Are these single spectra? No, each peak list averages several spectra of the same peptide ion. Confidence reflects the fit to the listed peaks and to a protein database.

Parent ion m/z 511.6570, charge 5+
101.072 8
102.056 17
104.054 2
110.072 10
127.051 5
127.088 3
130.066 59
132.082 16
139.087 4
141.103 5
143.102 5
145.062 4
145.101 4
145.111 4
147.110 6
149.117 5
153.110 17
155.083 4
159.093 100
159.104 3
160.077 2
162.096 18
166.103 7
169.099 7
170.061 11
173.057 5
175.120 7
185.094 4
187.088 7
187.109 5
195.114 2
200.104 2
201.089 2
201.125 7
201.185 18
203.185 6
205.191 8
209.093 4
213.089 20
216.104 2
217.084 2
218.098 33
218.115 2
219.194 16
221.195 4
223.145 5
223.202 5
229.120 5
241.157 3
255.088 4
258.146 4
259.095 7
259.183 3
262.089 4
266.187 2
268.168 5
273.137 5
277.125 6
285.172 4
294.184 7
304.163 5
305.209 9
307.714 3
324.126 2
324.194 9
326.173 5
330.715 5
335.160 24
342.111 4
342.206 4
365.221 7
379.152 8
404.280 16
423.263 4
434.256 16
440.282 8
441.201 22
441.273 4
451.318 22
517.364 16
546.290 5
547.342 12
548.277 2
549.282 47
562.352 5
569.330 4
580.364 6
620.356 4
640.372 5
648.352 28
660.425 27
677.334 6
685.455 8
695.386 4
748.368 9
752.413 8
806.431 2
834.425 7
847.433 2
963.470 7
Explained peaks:
m/z 451.318: y1
m/z 580.364: y2
m/z 695.386: y3
m/z 752.413: y4
m/z 434.256: b1
m/z 549.282: b2
m/z 648.352: b3
m/z 834.425: b4
m/z 963.470: b5
m/z 562.352: y2-18
m/z 620.356: a3
m/z 806.431: a4
m/z 326.173: internal PDL
m/z 441.201: internal PDLD
m/z 102.056: immonium E
m/z 159.093: immonium W
m/z 305.209: cleaved tag
Possible identities:
1. (+304.21)-EDVWEPDLDVNWGDEK(+304.21)	secure, 99%
Modified residues: an iTRAQ 8-plex tag on the N-terminus and an iTRAQ 8-plex tag on K16
Molecular formula: C100[13C]14H168N26[15N]2O38
Matched intensity: 33%
Protein match: Catalase-peroxidase (katG, P13029)
Protein's organism: Escherichia coli

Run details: The sample originates from Escherichia coli. Which fragmentation method? HCD.